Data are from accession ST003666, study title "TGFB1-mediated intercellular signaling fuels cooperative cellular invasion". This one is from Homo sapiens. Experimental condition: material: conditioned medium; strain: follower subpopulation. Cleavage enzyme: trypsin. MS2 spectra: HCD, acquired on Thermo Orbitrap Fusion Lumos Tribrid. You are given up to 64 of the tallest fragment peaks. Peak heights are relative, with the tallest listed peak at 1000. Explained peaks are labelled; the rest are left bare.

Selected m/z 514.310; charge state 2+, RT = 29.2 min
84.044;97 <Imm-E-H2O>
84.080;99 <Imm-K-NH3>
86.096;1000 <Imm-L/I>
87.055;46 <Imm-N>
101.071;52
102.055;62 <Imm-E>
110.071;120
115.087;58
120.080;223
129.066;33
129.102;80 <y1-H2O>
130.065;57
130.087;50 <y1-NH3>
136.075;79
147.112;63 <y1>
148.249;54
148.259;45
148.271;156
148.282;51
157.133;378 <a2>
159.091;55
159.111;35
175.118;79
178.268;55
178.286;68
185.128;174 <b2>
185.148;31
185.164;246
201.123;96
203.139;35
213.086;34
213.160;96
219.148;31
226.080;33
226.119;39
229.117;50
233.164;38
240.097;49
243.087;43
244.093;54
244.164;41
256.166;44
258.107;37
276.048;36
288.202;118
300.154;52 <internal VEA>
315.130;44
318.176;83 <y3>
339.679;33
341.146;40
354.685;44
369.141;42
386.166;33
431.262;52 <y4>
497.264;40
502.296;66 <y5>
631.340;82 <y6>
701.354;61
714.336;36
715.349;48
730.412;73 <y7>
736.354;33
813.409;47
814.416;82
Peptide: LAIVEALNGK
Estimated confidence: fairly high, 95%
Alternatives: n/a
Modified residues: none; Share of listed intensity explained: 45%; Protein's organism: Homo sapiens